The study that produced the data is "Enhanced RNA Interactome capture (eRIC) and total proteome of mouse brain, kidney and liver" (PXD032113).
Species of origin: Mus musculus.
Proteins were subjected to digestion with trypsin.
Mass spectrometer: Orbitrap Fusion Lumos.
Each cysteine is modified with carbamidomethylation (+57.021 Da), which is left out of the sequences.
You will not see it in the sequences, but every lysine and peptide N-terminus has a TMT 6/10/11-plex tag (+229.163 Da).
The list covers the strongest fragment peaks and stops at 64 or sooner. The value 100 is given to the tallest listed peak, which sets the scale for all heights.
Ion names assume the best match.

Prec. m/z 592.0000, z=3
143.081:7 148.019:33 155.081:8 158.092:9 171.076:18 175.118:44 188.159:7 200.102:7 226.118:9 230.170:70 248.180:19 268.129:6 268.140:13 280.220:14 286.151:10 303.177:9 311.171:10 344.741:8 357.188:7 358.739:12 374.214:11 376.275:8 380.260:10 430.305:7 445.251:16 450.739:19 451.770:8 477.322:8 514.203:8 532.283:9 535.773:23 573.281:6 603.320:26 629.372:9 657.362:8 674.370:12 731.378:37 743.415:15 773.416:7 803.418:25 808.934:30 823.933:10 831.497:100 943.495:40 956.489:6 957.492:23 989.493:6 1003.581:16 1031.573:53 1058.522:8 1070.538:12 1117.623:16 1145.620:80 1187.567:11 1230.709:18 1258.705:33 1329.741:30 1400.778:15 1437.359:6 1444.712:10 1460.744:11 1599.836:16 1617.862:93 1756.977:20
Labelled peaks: 175.118 y1+ +R; 303.177 y2+ +Q; 374.214 y3+ +A; 445.251 y4+ +A; 629.372 y6+ +LA; 743.415 y7+ +N; 943.495 y9+ +AE; 1058.522 y10+ +D; 1187.567 y11+ +E; 358.739 b2++ +KE; 831.497 b3+ +D; 451.770 b4++ +A; 1031.573 b5+ +E; 1145.620 b6+ +N; 1258.705 b7+ +L; 1329.741 b8+ +A; 1400.778 b9+ +A; 158.092 y1-NH3+; 286.151 y2-NH3+; 357.188 y3-NH3+; 1003.581 a5+; 1117.623 a6+; 1230.709 a7+; 143.081 int(AA); 200.102 int(AQ); 230.170 cleaved tag
Candidate: KEDAENLAAAQR
Certainty: 0.99
Other possibilities: nothing close
Mods: only the fixed ones; Formula: C69[13C]8H130N20[15N]2O25; Error: -0.3 ppm; Matched intensity: 52%; Bond coverage: 11 of 11; Taxon: Mus musculus; Observed mass: 1772.978 Da; Order taken from the database: none